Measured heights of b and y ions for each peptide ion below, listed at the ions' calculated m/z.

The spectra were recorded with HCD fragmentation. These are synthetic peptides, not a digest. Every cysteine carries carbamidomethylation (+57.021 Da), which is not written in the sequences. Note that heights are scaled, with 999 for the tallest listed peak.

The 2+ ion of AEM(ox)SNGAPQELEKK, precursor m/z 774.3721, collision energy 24
147.113	140	y1
201.087	90	b2
275.208	350	y2
348.122	250	b3
404.250	170	y3
435.154	80	b4
517.334	160	y4
549.197	90	b5
600.815	50	y11^2+
606.219	50	b6
646.377	130	y5
674.332	919	y12^2+
677.256	210	b7
738.854	140	y13^2+
871.488	999	y7
902.367	50	b9
942.525	170	y8
999.547	470	y9
1031.410	110	b10
1113.590	230	y10
1144.494	120	b11
1200.622	410	y11
1273.536	160	b12

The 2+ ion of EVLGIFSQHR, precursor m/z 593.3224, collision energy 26
175.119	70	y1
229.118	420	b2
312.178	70	y2
337.672	40	y5^2+
342.202	90	b3
394.214	50	y6^2+
399.224	230	b4
422.725	260	y7^2+
440.236	60	y3
479.267	939	y8^2+
512.308	100	b5
527.268	280	y4
528.801	70	y9^2+
659.376	20	b6
674.337	999	y5
787.421	170	y6
844.442	709	y7
957.526	420	y8
1011.526	20	b9

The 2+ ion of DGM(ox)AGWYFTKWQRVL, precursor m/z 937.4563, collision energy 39
132.102	10	y1
173.056	180	b2
231.170	30	y2
320.091	619	b3
387.271	260	y3
391.128	40	b4
448.150	160	b5
465.780	30	y7^2+
515.330	370	y4
539.314	40	y8^2+
620.846	40	y9^2+
634.229	50	b6
701.409	699	y5
713.885	30	y10^2+
829.504	440	y6
930.552	639	y7
1077.620	949	y8
1240.684	999	y9
1426.763	250	y10
1483.784	490	y11
1554.822	180	y12

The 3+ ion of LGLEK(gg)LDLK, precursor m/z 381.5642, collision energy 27
147.113	400	y1
171.113	450	b2
260.197	999	y2
284.197	70	b3
365.727	30	y5^2+
375.224	380	y3
413.239	60	b4
430.248	50	y6^2+
486.790	350	y7^2+
488.308	380	y4
655.377	50	b5
730.446	280	y5
859.488	410	y6
883.488	50	b7
972.572	40	y7

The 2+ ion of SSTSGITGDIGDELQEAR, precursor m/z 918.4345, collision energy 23
175.119	100	y1
246.156	100	y2
363.151	30	b4
375.199	170	y3
420.173	120	b5
503.257	160	y4
533.257	360	b6
634.304	220	b7
652.310	50	y12^2+
691.326	50	b8
708.852	40	y13^2+
737.363	80	y14^2+
745.384	120	y6
780.879	210	y15^2+
806.353	210	b9
831.402	230	y16^2+
860.411	120	y7
874.919	20	y17^2+
917.432	899	y8
919.437	270	b10
976.458	50	b11
1030.516	280	y9
1091.485	50	b12
1145.543	170	y10
1202.565	659	y11
1220.528	40	b13
1303.612	999	y12
1333.612	40	b14
1416.697	80	y13
1461.670	30	b15
1473.718	90	y14
1560.750	20	y15
1590.713	20	b16
1661.750	20	b17

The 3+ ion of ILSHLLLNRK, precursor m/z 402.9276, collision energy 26
147.113	10	y1
227.175	70	b2
265.674	10	y4^2+
303.214	10	y2
378.758	20	y6^2+
417.257	80	y3
447.288	300	y7^2+
451.266	110	b4
490.804	949	y8^2+
530.341	210	y4
547.346	999	y9^2+
564.350	70	b5
643.425	270	y5
677.434	20	b6
756.509	280	y6
893.568	10	y7

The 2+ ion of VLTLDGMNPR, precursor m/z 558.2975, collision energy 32
175.119	20	y1
213.160	360	b2
272.172	100	y2
314.207	140	b3
386.215	60	y3
401.697	20	y7^2+
452.221	10	y8^2+
517.255	40	y4
574.277	529	y5
689.304	789	y6
802.388	370	y7
903.435	999	y8
1016.519	80	y9

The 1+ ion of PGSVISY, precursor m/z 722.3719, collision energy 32
155.081	110	b2
182.081	30	y1
242.114	470	b3
269.113	150	y2
341.182	999	b4
382.197	40	y3
454.266	230	b5
541.298	60	b6

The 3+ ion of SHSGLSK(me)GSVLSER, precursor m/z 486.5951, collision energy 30
175.119	40	y1
225.098	310	b2
312.130	30	b3
391.194	20	y3
445.259	20	y8^2+
488.775	50	y9^2+
504.278	30	y4
545.317	30	y10^2+
573.828	240	y11^2+
603.346	20	y5
617.344	999	y12^2+
690.378	20	y6
747.400	90	y7
889.510	10	y8
976.542	20	y9

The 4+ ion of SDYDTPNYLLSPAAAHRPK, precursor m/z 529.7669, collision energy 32
203.066	160	b2
244.166	60	y2
269.166	20	y4^2+
283.168	30	y8^3+
304.685	10	y5^2+
340.204	60	y6^2+
366.130	30	b3
375.722	70	y7^2+
400.267	60	y3
424.248	999	y8^2+
467.764	639	y9^2+
481.157	50	b4
512.288	70	y14^3+
524.307	639	y10^2+
537.326	140	y4
545.970	20	y15^3+
580.849	250	y11^2+
582.204	200	b5
608.363	150	y5
662.380	130	y12^2+
679.257	20	b6
679.400	170	y6
719.402	50	y13^2+
750.437	100	y7
767.928	50	y14^2+
793.300	90	b7
818.452	10	y15^2+
847.490	220	y8
934.522	100	y9
956.363	70	b8
1047.606	40	y10

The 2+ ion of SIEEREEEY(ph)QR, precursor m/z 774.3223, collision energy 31
175.119	519	y1
201.123	230	b2
303.178	90	y2
330.166	90	b3
459.209	20	b4
545.222	539	y7^2+
546.207	420	y3
609.743	999	y8^2+
615.310	190	b5
674.264	240	y9^2+
675.250	310	y4
687.266	20	b10^2+
730.806	80	y10^2+
744.352	190	b6
804.292	140	y5
873.395	260	b7
933.335	180	y6
1002.437	440	b8
1245.467	170	b9
1373.526	230	b10

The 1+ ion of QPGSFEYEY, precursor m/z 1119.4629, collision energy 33
182.081	133	y1
226.119	200	b2
283.140	400	b3
311.124	200	y2
370.172	133	b4
474.187	333	y3
517.241	266	b5
603.230	133	y4
646.283	333	b6
750.298	133	y5
809.346	200	b7
894.352	133	y7
938.389	999	b8
991.404	599	y8

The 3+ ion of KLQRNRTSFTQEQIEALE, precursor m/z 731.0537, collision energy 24
148.060	230	y1
261.145	230	y2
332.182	40	y3
461.224	20	y4
566.323	10	b9^2+
680.876	30	b11^2+
745.397	80	b12^2+
809.426	270	b13^2+
865.968	230	b14^2+
930.490	460	b15^2+
966.008	999	b16^2+
1022.550	270	b17^2+

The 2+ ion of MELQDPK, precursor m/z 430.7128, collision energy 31
147.113	120	y1
244.166	999	y2
261.090	280	b2
359.193	60	y3
374.174	40	b3
487.251	50	y4
600.335	290	y5
729.378	210	y6